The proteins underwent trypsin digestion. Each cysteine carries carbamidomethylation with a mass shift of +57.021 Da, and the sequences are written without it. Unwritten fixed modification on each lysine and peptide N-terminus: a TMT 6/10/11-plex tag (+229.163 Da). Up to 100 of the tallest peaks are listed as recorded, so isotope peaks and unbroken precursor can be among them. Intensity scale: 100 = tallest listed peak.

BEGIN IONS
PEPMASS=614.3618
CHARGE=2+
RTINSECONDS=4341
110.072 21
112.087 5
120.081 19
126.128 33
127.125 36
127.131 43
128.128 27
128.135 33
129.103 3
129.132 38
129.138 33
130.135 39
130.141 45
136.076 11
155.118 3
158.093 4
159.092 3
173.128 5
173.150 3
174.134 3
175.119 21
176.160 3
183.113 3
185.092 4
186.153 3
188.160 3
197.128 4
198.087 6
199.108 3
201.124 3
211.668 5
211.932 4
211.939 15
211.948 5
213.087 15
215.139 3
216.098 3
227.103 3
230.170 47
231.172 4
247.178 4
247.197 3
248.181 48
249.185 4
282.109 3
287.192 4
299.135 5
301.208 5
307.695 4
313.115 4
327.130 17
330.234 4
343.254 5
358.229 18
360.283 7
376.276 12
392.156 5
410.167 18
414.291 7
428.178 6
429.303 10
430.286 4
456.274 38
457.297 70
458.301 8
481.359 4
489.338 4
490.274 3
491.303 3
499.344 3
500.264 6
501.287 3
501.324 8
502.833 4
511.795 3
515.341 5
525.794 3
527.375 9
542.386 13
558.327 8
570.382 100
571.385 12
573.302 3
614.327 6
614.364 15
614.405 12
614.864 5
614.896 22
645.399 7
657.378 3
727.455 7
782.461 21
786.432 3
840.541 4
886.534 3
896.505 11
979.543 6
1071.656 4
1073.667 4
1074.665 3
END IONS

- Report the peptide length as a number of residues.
  Peptide length = 10 residues.

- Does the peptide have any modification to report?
  Negative.

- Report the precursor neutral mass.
  Result 1226.709 Da; calc: (m/z − 1.00728) × 2.

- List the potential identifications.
  * GAVIPDNTVI, very high

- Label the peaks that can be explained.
  tag reporter 126.128, tag reporter 127.125, tag reporter 127.131, tag reporter 128.128, tag reporter 128.135, tag reporter 129.132, tag reporter 129.138, tag reporter 130.135, tag reporter 130.141, cleaved tag 230.170, cleaved tag iso1 231.172, b1 287.192, internal PDN 327.130, a2 330.234, b2 358.229, internal PDNT 428.178, a3 429.303, b3 457.297, b3 iso1 458.301, a4 542.386, b4 570.382, b4 iso1 571.385, precursor^2+ 614.364, precursor^2+ iso1 614.864, b6 782.461, b7 896.505, b8-18 979.543
Likely also present: LAIAEIITR, charge 2, m/z 614.90; its peaks: y1 175.119, b2 414.291, b3 527.375, b5 727.455, b6 840.541, y8 886.534